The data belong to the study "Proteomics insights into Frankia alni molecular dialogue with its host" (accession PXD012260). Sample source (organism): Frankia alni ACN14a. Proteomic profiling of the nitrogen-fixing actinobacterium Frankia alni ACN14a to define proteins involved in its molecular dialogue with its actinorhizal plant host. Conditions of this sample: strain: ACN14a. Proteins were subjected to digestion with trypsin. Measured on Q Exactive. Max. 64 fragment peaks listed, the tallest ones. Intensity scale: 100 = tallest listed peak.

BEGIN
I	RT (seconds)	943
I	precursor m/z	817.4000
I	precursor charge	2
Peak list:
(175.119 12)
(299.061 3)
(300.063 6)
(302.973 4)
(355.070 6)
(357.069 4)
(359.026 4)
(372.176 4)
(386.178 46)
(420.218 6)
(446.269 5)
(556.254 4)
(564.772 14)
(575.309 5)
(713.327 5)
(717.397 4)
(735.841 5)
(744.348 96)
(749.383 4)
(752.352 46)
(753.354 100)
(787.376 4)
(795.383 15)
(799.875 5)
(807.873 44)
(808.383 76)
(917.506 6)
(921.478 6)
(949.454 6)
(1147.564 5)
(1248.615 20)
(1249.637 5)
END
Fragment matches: 749.383 (y6), 921.478 (y8), 1147.564 (y10), 1248.615 (y11), 386.178 (b3), 713.327 (b6), 564.772 (b10²⁺), 744.348 (b13²⁺), 556.254 (b10-NH3²⁺), 735.841 (b13-NH3²⁺), 808.383 (prec-H2O²⁺)
Assignment: RNDTPETASRPFDK
Certainty: 90%
Alternatives: -
Formula: C68H108N22O25 | Calculated mass: 1632.7856 Da | Error: -0.1 ppm | Bonds covered: 6 of 13 | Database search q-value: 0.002 | Source protein: Beta-ketoacyl-ACP synthase II (fab, Q0RE11) | Protein positions: 209-222 | Protein's organism: Frankia alni | Order taken from the database: R1-D3, P5-E6, T7-A8, S9-R10, P11-D13